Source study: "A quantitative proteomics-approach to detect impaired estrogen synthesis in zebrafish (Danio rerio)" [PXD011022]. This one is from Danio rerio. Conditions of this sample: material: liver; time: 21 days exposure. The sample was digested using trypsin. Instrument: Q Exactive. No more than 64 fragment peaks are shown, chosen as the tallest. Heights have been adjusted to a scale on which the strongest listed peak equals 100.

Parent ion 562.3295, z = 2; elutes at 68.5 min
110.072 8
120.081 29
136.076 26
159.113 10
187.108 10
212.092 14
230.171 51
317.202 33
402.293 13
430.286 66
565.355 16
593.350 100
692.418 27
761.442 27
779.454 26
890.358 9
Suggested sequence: (+229.16)-SIYVSVNL - confident
Modified residues: a TMT 6/10/11-plex tag on the N-terminus
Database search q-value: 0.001
Stretches of unproven order: V6-L8
Marked peaks:
136.076 → imm(Y)
159.113 → int(VS-CO)
187.108 → int(VS)
230.171 → whole tag
317.202 → b1
402.293 → a2
430.286 → b2
565.355 → a3
593.350 → b3
692.418 → b4
761.442 → b5-H2O
779.454 → b5